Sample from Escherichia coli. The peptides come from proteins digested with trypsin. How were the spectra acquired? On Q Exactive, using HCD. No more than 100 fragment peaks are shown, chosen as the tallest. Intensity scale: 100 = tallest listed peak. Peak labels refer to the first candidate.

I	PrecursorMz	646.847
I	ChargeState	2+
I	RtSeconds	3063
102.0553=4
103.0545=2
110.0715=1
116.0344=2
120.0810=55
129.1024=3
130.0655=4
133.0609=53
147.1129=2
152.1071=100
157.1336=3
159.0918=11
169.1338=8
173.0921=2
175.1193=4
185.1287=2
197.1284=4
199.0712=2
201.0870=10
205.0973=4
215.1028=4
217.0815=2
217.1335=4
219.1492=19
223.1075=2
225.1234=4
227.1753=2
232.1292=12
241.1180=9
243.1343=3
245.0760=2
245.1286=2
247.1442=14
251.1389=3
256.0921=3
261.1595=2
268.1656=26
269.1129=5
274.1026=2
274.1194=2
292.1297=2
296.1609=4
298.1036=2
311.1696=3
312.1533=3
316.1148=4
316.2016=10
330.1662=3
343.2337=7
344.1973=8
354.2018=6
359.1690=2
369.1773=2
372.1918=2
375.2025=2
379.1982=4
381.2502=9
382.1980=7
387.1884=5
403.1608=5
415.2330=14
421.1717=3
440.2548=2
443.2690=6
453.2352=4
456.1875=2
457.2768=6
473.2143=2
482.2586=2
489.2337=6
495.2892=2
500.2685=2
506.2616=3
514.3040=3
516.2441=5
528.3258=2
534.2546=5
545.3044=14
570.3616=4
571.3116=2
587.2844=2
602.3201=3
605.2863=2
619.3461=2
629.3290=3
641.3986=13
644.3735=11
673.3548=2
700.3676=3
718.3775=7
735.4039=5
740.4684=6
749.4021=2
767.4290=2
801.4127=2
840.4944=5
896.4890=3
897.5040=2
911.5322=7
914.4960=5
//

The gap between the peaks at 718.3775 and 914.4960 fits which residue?
Observed 196.1185, residue mass 196.1212, matched to lysine (K) with crotonylation.

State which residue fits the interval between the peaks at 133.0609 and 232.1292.
They sit 99.0683 apart, and that matches valine (V) (residue mass 99.0684).

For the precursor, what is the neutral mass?
Take the m/z, subtract 1.00728, multiply what remains by 2, and you get 1291.679 Da.

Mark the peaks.
133.0609 y1 +N; 232.1292 y2 +V; 379.1982 y3 +F; 205.0973 b2 +FG; 292.1297 b3 +S; 421.1717 b4 +E; 534.2546 b5 +L; 718.3775 b7 +LA; 914.4960 b8 +K[+68.0262]; 116.0344 y1-NH3; 215.1028 y2-NH3; 274.1194 b3-H2O; 403.1608 b4-H2O; 516.2441 b5-H2O; 629.3290 b6-H2O; 700.3676 b7-H2O; 896.4890 b8-H2O; 506.2616 a5; 256.0921 GSE-H2O internal; 274.1026 GSE internal; 312.1533 SEL-H2O internal; 330.1662 SEL internal; 381.2502 LAK[+68.0262] internal; 387.1884 GSEL internal; 415.2330 AK[+68.0262]F internal; 443.2690 K[+68.0262]FV internal; 514.3040 AK[+68.0262]FV internal; 102.0553 Imm-E; 120.0810 Imm-F

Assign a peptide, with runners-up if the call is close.
FGSELLAK[+68.0262]FVN
Estimated confidence: 90%
Alternative assignments: none

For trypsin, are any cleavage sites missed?
Missed cleavages: none.

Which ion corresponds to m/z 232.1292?
The peak at m/z 232.1292 is y2: the last 2 residues (VN), charge 1+.

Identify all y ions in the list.
y1, y2 and y3.